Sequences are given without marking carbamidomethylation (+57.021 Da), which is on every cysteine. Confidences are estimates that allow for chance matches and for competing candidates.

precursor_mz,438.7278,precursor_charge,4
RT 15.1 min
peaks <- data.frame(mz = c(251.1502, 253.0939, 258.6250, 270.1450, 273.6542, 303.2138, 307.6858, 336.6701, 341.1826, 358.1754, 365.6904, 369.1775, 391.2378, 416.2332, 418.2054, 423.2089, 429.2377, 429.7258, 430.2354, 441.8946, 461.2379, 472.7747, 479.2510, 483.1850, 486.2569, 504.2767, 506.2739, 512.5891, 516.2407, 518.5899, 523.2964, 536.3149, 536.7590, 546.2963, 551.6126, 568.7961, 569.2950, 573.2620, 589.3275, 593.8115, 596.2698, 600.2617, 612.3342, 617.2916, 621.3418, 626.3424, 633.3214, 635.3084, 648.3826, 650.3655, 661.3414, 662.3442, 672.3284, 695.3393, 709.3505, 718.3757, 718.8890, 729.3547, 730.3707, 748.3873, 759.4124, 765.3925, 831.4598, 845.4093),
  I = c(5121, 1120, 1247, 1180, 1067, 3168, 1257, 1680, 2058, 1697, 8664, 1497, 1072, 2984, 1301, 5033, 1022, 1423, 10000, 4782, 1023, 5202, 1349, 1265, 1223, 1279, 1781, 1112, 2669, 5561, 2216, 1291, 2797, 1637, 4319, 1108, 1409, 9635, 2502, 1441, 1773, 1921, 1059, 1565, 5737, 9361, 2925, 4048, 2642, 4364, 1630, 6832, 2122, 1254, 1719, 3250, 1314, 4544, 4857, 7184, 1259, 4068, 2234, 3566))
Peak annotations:
418.2054,y4
546.2963,y5 +K
273.6542,y5++
845.4093,y8 +PSD
423.2089,y8++
593.8115,y11++ +DIL
662.3442,y12++ +H
441.8946,y12+++
518.5899,y14+++ +TE
551.6126,y15+++ +V
429.2377,b4
Leading candidate: VVTEHDILPSDKGDAR, fairly confident, 90%
Formula: C74H122N22O27
Calculated mass: 1750.8850 Da
Error: -1.6 ppm
Backbone bonds with an ion: 7 of 15
Order not shown by the fragments: T3-E4, D6-L8, P9-D11, G13-R16

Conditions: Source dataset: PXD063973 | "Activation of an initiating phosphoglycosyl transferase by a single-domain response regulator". The biological material was derived from Myxococcus xanthus DK 1622. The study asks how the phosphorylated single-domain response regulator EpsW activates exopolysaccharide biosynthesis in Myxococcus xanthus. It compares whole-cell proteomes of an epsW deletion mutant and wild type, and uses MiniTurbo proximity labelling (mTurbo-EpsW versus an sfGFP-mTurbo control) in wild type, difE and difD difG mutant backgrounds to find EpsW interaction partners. The sample: strain: DK1622 background; material: cells. Cleavage enzyme: trypsin. Note that the data were acquired on Orbitrap Exploris 480 with HCD fragmentation.